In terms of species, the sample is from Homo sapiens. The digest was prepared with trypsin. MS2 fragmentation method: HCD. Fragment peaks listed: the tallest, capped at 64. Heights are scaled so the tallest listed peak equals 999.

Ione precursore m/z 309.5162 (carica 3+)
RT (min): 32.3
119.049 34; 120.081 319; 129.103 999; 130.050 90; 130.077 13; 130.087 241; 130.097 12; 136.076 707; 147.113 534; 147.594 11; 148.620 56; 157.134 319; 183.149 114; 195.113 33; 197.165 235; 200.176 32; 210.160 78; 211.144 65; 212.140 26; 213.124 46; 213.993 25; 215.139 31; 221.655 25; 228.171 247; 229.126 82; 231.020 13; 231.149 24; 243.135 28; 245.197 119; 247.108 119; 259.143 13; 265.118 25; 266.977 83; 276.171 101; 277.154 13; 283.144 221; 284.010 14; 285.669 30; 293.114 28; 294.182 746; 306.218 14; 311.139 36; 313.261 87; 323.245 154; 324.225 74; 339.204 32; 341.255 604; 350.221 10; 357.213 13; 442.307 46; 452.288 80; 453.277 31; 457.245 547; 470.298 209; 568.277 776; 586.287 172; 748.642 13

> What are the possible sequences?
1. KVIEYFK | high, 98%

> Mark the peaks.
120.081 (imm(F)), 129.103 (y1-H2O), 130.087 (y1-NH3), 136.076 (imm(Y)), 147.113 (y1), 147.594 (y2²⁺), 200.176 (a2), 210.160 (b2-H2O), 211.144 (b2-NH3), 215.139 (int. IE-CO), 228.171 (b2), 229.126 (y3²⁺), 243.135 (int. IE), 265.118 (int. EY-CO), 276.171 (y2-H2O), 277.154 (y2-NH3), 283.144 (int. YF-CO), 293.114 (int. EY), 294.182 (y2), 311.139 (int. YF), 313.261 (a3), 323.245 (b3-H2O), 324.225 (b3-NH3), 341.255 (b3), 452.288 (b4-H2O), 457.245 (y3), 470.298 (b4), 568.277 (y4-H2O), 586.287 (y4)

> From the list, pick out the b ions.
b2, b3 and b4.

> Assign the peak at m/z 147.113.
You are looking at y1 at m/z 147.113, which corresponds to the last residue (K), charge 1+.